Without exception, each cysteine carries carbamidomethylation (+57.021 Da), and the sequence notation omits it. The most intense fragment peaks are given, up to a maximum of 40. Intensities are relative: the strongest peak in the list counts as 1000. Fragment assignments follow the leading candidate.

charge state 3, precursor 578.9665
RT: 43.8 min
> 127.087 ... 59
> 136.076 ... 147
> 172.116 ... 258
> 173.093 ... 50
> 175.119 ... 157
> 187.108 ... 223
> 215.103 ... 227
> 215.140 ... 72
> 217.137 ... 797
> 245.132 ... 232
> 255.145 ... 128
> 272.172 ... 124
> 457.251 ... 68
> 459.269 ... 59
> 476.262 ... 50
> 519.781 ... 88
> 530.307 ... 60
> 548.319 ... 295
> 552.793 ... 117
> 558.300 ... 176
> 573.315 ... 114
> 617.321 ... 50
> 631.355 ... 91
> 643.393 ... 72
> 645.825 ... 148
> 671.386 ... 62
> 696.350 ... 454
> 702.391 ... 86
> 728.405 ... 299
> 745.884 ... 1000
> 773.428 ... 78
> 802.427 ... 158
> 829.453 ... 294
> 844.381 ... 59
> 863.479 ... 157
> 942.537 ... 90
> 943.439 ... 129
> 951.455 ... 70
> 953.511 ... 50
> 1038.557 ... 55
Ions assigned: 136.08 Imm-Y, 175.12 y1+, 217.14 a2+, 245.13 b2+, 255.15 y2-NH3+, 272.17 y2+, 530.31 y4-H2O+, 548.32 y4+, 552.79 y9++, 617.32 y10++, 645.83 y11++, 696.35 y12++, 745.88 y13++, 802.43 y14++
Proposed sequence: MIVTGELRDGDYLPR
How sure: 99%
Mods: none; Mass error: +0.4 ppm; Matched intensity: 56%; Backbone bonds with an ion: 9 of 14; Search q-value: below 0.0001; Protein match: Transcriptional regulator (GntR-family) (FRAAL4852, Q0RG96)
Probably co-isolated: DVLTGLTANPR (2+, m/z 578.82): 215.10 b2+, 457.25 y4+, 558.30 y5+, 671.39 y6+, 728.41 y7+, 829.45 y8+, 942.54 y9+

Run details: Source species: Frankia alni ACN14a. The sample: strain: ACN14a. Protease for the digest: trypsin. Run on Q Exactive.